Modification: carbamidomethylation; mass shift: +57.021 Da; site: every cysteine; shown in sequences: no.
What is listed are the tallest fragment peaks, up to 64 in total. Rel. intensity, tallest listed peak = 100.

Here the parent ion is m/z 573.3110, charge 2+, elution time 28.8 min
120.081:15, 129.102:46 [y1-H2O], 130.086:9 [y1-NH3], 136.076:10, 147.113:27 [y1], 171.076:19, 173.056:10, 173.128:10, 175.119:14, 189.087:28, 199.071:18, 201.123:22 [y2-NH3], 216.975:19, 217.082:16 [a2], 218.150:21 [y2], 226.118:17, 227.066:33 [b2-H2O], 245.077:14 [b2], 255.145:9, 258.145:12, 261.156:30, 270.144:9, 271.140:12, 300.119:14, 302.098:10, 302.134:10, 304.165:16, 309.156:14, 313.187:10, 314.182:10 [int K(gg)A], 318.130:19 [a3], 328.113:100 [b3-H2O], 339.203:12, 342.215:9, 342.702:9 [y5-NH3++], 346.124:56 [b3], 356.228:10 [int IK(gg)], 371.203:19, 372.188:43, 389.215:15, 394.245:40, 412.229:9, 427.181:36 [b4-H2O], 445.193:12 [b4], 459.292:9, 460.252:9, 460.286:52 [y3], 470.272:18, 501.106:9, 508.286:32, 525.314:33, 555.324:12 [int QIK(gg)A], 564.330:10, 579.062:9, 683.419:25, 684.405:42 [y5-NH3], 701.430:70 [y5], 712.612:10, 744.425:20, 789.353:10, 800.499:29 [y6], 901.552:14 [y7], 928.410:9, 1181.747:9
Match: (ac)-SDTVQIK(gg)AK (confidence 0.99)
Elemental formula: C48H84N14O18; Calculated mass: 1144.6088 Da; Mass error: -1.2 ppm; Intensity explained: 50%; Organism: Phaffia rhodozyma; Precursor neutral mass: 1144.607 Da; Residues whose order the peaks leave open: S1-D2, Q5-I6

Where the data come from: Source organism: Phaffia rhodozyma. Sample conditions: strain: CBS 6938; genotype: wild type; material: cells; time: 12 h culture; extract: K-ε-GG ubiquitin remnant peptide enrichment. The proteins underwent trypsin digestion. Precursors were fragmented using HCD; instrument: Q Exactive HF-X.